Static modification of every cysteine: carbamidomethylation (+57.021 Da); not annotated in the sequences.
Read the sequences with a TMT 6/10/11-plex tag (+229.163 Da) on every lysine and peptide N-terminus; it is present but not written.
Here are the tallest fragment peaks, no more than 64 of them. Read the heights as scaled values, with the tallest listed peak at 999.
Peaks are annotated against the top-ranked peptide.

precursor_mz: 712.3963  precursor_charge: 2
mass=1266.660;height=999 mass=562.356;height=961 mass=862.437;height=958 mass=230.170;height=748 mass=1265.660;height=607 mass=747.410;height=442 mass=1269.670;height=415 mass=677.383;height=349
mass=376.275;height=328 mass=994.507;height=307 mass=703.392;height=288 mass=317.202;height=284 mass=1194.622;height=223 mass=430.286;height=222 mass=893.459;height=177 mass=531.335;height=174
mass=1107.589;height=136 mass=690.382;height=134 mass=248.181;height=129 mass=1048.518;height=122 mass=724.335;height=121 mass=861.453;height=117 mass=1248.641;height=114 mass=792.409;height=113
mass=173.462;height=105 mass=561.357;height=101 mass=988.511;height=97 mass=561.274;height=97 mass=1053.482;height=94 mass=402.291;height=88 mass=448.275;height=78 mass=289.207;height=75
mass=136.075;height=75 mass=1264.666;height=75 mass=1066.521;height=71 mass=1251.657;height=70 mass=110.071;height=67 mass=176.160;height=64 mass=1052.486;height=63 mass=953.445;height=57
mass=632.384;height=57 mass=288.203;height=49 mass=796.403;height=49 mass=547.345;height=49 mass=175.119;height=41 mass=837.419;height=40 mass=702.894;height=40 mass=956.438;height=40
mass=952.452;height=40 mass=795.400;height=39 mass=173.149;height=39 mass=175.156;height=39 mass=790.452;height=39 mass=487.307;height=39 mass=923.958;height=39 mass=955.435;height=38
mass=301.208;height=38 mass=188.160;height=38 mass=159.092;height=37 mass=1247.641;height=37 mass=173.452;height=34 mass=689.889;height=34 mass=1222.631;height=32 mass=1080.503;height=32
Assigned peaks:
376.275	y1 +K
562.356	y2 +W
677.383	y3 +D
792.409	y4 +D
893.459	y5 +T
994.507	y6 +T
1107.589	y7 +I
317.202	b1 +S
430.286	b2 +I
531.335	b3 +T
632.384	b4 +T
747.410	b5 +D
862.437	b6 +D
1048.518	b7 +W
289.207	a1
402.291	a2
703.392	p-H2O^2
159.092	immonium W
230.170	tag ion
ID: SITTDDWK [confident, 99%]
Modifications: only the fixed ones
Elemental formula: C58[13C]8H104N12[15N]2O20
Matched intensity: 55%
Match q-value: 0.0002
Protein: Leukotriene A-4 hydrolase (LTA4H, P09960)
Observed mass: 1422.778 Da
Apparently also in the isolation window: TDDYLDQPCYETINR, 3+, precursor 711.33. Ions: y1 175.119, b3 561.274, b4 724.335, y6 795.400, b5 837.419, b6 952.452, y7 955.435, y8 1052.486, b7 1080.503

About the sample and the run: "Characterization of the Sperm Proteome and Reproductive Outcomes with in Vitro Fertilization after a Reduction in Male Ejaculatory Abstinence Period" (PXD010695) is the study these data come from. Organism: Homo sapiens. Recorded for this sample: material: sperm from semen; clinical group: normal. Protein cleavage by trypsin. Acquired on Orbitrap Fusion with HCD.